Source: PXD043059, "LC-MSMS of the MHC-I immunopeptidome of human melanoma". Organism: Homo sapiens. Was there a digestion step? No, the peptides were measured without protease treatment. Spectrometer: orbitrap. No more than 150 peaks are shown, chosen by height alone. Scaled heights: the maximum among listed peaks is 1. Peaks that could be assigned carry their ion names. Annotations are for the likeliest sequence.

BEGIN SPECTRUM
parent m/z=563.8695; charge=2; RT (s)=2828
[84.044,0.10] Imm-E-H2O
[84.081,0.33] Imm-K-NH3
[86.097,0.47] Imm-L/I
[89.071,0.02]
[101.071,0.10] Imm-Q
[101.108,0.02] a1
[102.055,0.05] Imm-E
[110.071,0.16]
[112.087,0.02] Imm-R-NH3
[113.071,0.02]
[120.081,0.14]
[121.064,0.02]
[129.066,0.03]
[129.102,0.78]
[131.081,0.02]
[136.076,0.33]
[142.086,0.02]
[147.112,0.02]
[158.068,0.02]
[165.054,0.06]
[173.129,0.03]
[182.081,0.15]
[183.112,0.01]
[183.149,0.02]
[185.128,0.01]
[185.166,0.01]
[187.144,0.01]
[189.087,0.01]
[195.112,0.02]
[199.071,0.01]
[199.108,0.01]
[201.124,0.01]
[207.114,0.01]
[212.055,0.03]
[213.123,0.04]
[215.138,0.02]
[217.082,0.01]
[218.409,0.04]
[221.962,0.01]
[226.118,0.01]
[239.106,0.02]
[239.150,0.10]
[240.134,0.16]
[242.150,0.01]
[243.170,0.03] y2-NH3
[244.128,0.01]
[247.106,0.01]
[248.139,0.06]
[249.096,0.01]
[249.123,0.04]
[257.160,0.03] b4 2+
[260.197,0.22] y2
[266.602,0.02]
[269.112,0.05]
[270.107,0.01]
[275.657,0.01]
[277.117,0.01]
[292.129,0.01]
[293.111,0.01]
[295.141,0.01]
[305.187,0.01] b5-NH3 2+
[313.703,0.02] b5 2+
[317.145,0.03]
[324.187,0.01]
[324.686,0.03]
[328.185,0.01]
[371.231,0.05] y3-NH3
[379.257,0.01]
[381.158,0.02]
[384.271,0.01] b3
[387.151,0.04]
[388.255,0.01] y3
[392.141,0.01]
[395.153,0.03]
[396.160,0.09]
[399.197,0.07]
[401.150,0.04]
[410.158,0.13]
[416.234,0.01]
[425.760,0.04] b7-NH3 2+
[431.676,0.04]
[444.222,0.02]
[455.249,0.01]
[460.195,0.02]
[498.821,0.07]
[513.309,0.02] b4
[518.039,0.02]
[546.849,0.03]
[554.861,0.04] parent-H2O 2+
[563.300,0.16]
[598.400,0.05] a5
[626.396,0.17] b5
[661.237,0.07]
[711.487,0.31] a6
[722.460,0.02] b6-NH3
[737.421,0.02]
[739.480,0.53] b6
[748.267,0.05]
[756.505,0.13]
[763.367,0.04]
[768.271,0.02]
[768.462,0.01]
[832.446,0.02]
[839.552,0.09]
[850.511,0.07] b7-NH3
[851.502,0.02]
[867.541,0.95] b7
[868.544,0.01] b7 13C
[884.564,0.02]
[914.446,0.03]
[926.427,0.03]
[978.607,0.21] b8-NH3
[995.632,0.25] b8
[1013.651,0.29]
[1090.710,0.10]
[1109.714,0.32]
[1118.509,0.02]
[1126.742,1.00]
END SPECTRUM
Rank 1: KVREIIQKL 0.99
Modified residues: none | Chemical formula: C51H95N15O13 | Monoisotopic mass: 1125.7234 Da | Precursor mass error: +0.9 ppm | Matched intensity: 41% | Bonds covered: 6 of 8 | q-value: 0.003 | Protein: Plastin-3 (PLS3, P13797) | Protein positions: 52-60 | Neutral mass: 1125.724 Da